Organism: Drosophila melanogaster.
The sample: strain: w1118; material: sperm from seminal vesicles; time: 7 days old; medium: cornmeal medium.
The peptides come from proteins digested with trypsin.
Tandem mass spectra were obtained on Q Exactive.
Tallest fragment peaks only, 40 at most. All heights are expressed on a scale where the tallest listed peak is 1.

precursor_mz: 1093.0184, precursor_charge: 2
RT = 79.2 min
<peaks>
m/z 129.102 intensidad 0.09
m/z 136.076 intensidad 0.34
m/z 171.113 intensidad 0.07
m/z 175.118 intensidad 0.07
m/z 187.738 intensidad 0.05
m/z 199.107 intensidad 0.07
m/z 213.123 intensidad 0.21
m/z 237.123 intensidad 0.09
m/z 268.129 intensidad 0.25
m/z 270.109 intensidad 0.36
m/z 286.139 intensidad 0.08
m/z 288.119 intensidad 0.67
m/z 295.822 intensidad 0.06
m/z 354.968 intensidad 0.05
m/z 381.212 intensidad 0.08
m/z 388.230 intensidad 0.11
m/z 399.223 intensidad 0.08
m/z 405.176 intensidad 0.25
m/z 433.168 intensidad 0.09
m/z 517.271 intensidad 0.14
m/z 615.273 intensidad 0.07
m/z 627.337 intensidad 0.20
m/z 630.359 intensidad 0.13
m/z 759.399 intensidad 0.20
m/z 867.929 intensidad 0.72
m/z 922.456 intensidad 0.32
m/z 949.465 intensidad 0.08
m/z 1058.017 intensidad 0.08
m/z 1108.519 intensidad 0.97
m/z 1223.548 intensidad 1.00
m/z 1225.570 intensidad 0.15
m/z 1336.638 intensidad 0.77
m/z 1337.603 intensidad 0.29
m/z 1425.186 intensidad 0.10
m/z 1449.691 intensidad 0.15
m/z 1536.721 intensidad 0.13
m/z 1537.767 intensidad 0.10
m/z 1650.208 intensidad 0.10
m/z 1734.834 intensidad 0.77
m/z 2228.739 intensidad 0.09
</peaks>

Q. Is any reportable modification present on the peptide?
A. Yes. Reportable: deamidation on N10.

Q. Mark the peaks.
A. y1 175.118, y3 388.230, y4 517.271, y5 630.359, y6 759.399, y7 922.456, y9 1108.519, y10 1223.548, y11 1336.638, y15 1734.834, y15^2 867.929, y16^2 949.465, b3 288.119, b3-18 270.109, b4-18 433.168, internal-PT-28 171.113, internal-PT 199.107, internal-PTS-18 268.129, internal-PTS 286.139, internal-PTSI 399.223, internal-PTSILN[+0.9840] 627.337, Y immonium 136.076

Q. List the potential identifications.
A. ADTYPTSILN[+0.9840]GEYEIENVR
Match probability: 0.99
Next best: n/a

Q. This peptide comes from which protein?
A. AT28824p (Pgm2a, Q86NU8), residues 531 to 549.

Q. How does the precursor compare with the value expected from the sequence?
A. Theory gives m/z 1093.0184; the error is then 0.0 ppm.